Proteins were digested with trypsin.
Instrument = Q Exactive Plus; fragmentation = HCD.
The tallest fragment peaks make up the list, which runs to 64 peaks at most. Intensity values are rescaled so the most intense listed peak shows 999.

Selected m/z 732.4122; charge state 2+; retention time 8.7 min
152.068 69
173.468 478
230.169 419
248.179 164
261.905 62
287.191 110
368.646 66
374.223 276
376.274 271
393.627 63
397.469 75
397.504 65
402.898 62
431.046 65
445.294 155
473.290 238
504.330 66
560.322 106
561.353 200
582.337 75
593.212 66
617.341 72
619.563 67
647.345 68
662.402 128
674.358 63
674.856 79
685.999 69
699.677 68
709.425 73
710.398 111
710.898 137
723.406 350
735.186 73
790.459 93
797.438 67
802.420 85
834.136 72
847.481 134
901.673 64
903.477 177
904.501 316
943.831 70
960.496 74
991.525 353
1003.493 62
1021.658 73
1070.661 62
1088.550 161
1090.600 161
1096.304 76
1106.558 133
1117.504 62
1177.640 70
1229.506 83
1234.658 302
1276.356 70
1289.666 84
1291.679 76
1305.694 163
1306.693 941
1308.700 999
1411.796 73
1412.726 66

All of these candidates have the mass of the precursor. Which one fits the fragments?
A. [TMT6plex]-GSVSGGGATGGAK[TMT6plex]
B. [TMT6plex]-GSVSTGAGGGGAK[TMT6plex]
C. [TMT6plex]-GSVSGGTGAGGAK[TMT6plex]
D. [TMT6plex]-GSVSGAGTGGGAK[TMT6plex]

A
b and y ions that find a matching peak: 20 for A, 14 for B, 18 for C and 16 for D.

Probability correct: 99%
Fragment assignments:
230.169 → cleaved tag
287.191 → b1
374.223 → b2
376.274 → y1
445.294 → a3
473.290 → b3
504.330 → y3
560.322 → b4
561.353 → y4
617.341 → b5
662.402 → y5
674.358 → b6
723.406 → prec-H2O++
790.459 → y7
802.420 → b8
847.481 → y8
903.477 → b9
904.501 → y9
960.496 → b10
991.525 → y10
1088.550 → b12
1090.600 → y11
1177.640 → y12